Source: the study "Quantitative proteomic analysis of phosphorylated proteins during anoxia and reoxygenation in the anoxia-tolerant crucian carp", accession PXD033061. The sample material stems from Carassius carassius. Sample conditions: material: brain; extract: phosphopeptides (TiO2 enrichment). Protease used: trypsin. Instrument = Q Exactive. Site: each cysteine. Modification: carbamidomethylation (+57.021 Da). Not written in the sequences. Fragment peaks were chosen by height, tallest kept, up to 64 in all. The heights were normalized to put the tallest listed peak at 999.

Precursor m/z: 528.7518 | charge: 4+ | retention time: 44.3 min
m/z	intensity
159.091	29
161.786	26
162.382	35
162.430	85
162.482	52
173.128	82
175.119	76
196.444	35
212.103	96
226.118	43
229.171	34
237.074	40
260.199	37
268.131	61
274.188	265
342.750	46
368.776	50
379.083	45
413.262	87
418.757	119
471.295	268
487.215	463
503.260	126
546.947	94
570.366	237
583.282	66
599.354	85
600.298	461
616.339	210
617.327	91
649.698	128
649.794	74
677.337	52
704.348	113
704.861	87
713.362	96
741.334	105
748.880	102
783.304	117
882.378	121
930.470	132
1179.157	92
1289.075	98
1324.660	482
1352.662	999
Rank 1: KNEDICPSTHNMDVPNIK
Confidence: high
Other possibilities: -
Mods: only the fixed ones
Formula: C87H142N26O31S2
Precursor error: +0.2 ppm
Share of listed intensity explained: 44%
Bonds covered: 7 of 17
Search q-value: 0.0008
Observed mass: 2110.978 Da
Stretches of unproven order: K1-D4, P7-H10, N11-D13, P15-N16, I17-K18
Ions assigned: y12 = 1352.66, b4 = 487.22, b5 = 600.30, y4 = 471.30, y5 = 570.37, y8 = 930.47, int PN = 212.10, b2-NH3 = 226.12, y2 = 260.20
Probably co-isolated: TRVELPQGRGDDTALNDVR, 4+, precursor 528.78. Ions: y1 = 175.12, y2 = 274.19, y4 = 503.26, b5 = 599.35, y5 = 616.34, b12 = 1324.66